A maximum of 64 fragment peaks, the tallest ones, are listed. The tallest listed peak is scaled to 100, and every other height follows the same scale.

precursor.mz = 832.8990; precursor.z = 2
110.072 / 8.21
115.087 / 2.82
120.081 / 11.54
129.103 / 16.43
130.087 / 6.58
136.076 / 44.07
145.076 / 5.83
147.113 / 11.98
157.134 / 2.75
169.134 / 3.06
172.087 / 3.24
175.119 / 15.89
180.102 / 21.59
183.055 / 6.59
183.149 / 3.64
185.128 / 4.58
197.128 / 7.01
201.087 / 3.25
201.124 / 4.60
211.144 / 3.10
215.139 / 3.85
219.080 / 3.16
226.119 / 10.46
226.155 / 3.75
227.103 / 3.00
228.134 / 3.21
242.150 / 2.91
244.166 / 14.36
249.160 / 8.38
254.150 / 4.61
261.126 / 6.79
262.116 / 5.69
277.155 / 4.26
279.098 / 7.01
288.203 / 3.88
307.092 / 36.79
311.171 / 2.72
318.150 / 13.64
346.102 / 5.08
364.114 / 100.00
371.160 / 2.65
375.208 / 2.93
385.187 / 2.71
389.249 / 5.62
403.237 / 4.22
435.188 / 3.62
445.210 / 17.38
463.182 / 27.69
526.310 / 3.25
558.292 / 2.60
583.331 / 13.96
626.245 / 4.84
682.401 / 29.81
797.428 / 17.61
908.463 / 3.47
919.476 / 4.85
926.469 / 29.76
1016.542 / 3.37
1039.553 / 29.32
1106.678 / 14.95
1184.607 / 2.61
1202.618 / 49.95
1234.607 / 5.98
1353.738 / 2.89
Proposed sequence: [Formyl]-DYGVYLEDVGHTLR
Certainty: 85%
Other possibilities: something else (confidence 15%)
Modified residues: formylation on the N-terminus
Molecular formula: C74H109N19O25
Precursor error: -0.5 ppm
Intensity explained: 65%
Backbone bonds with an ion: 12 of 13
Fragment matches:
110.072  Imm-H
136.076  Imm-Y
175.119  y1
197.128  int. TL-H2O
215.139  int. TL
249.160  int. YL-CO
277.155  int. YL
279.098  a2
288.203  y2
307.092  b2
346.102  b3-H2O
364.114  b3
389.249  y3
435.188  a4
463.182  b4
526.310  y4
583.331  y5
626.245  b5
682.401  y6
797.428  y7
908.463  y8-H2O
926.469  y8
1039.553  y9
1184.607  y10-H2O
1202.618  y10

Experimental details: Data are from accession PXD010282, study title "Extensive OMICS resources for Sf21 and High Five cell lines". The study's record names Spodoptera frugiperda and Trichoplusia ni. The sample: strain: Sf21; material: cells; extract: tryptic peptides, high pH reversed-phase prefractionated; method: MaxQuant Andromeda peak list, HCD FTMS. Digestion of the proteins employed trypsin. Processing: isotope clusters collapsed and converted to charge 1; other peaks left as measured.